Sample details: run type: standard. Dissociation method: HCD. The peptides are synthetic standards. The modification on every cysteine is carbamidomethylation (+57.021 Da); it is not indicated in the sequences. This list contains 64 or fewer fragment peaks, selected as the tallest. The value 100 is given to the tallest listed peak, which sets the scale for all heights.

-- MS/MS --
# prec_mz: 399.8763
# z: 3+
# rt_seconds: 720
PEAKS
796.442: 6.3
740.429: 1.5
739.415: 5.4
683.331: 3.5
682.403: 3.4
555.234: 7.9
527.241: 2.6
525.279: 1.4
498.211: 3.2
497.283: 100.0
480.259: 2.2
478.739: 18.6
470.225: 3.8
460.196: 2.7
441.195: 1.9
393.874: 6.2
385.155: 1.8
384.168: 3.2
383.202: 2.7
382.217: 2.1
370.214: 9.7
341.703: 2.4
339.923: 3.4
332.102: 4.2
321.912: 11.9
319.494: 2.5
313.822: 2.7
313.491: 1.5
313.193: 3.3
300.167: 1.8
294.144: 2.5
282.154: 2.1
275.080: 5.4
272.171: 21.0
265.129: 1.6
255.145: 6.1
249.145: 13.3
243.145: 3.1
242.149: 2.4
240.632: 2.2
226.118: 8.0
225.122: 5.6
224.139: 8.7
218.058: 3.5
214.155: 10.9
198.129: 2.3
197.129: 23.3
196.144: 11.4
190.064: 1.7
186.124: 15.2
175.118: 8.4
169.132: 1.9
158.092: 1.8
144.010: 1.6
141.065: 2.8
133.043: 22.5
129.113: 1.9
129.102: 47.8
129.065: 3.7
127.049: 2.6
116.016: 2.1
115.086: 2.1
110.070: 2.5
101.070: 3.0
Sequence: QLCGGGKPQPR - 99%
Mods: only the fixed ones
Chemical formula: C49H84N18O15S
Theoretical neutral mass: 1196.6084 Da
Matched intensity: 71%
Backbone bonds with an ion: 8 of 10
Precursor neutral mass: 1196.607 Da
Matched peaks: 497.283 y4; 133.043 immonium C(cam); 272.171 y2; 478.739 y9++; 186.124 int. GK; 249.145 y4++; 214.155 a2; 370.214 y7++; 224.139 b2-H2O; 175.118 y1; 226.118 int. PQ; 555.234 b6-H2O; 796.442 y8; 393.874 precursor-H2O+++; 255.145 y2-NH3; 225.122 b2-NH3; 275.080 int. CGG; 739.415 y7; 332.102 int. CGGG; 470.225 y9-NH3++; 218.058 int. CG; 683.331 b7-H2O; 682.403 y6; 313.193 y5++; 498.211 b5-H2O; 384.168 b3-H2O; 243.145 int. GGK; 101.070 a1; 383.202 y3-NH3; 319.494 y9+++; 242.149 b2; 341.703 y6++; 240.632 y4-NH3++; 480.259 y4-NH3; 382.217 y3-H2O; 441.195 b4-H2O; 129.113 immonium R; 385.155 b3-NH3; 158.092 y1-NH3; 300.167 int. GGGK; 190.064 int. CG-CO